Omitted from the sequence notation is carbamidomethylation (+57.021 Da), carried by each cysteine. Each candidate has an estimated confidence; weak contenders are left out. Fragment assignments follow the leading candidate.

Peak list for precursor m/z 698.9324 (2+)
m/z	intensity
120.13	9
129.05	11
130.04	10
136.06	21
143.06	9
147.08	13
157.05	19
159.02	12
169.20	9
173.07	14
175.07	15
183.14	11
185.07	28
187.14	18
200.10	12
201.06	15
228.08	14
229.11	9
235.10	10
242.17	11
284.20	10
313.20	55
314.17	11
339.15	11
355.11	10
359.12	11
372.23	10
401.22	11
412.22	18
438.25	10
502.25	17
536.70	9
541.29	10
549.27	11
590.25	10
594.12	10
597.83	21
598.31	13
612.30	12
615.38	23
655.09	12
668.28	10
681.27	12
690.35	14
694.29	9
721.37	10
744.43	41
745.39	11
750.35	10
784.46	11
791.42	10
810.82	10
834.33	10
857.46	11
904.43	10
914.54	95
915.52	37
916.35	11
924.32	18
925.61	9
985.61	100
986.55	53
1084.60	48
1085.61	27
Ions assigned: y1 +R at 175.07; y3 +LI at 401.22; y4 +T at 502.25; y5 +I at 615.38; y6 +E at 744.43; y7 +L at 857.46; y8 +G at 914.54; y9 +A at 985.61; y10 +V at 1084.60; b2 +AL at 185.07; b3 +Q at 313.20; b4 +V at 412.22; a2 or y1-H2O at 157.05; y6 isotope at 745.39; y8 isotope at 915.52; y9 isotope at 986.55; y10 isotope at 1085.61
Proposed sequence: ALQVAGLEITLIR
Confidence: 0.99
Modifications: none
Chemical formula: C63H113N17O18
Theoretical neutral mass: 1395.8449 Da
Share of listed intensity explained: 53%
Bond coverage: 10 of 12
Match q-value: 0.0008
Order taken from the database: A1-L2

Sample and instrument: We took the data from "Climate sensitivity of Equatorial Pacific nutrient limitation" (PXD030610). Sample details: organism: marine plankton community; material: filtered near-surface seawater particles. Digestion enzyme: trypsin. Which instrument? Orbitrap Fusion. Expect fragment mass errors of up to 0.5 m/z.